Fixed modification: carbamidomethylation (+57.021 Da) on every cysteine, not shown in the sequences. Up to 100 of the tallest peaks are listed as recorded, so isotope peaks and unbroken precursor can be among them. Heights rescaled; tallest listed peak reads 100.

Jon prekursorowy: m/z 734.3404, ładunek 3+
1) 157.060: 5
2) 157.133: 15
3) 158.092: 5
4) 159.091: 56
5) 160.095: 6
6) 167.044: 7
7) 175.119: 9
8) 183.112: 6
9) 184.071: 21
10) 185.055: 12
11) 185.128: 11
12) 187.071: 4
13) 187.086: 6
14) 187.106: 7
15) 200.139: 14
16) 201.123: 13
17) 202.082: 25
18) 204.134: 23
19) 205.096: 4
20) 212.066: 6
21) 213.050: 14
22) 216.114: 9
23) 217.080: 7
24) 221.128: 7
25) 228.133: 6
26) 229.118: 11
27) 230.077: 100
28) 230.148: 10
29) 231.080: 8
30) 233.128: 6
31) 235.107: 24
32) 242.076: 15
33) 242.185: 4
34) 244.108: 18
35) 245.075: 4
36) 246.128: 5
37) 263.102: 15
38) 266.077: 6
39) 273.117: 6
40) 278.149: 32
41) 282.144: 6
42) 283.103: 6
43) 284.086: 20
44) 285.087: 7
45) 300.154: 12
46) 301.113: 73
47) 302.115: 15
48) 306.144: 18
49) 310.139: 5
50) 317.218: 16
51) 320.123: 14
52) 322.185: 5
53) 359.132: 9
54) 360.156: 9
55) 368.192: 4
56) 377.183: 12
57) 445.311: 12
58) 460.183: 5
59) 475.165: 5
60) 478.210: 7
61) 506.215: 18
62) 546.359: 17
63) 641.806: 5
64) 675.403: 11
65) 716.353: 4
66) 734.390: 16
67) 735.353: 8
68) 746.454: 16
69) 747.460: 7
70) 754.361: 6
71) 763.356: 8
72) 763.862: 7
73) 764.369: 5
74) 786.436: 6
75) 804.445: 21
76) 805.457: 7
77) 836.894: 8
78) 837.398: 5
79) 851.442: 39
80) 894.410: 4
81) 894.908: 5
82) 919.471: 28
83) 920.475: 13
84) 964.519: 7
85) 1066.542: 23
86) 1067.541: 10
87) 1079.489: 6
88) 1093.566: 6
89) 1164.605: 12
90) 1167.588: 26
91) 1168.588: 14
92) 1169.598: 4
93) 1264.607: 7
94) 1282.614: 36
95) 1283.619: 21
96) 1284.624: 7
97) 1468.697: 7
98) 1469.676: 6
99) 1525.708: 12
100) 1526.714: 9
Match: not identified
Precursor neutral mass: 2199.999 Da

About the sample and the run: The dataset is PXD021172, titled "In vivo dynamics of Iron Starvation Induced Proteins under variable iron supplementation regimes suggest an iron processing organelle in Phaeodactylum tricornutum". Taxon: Phaeodactylum tricornutum. The protease used was trypsin. Instrument: Q Exactive Plus.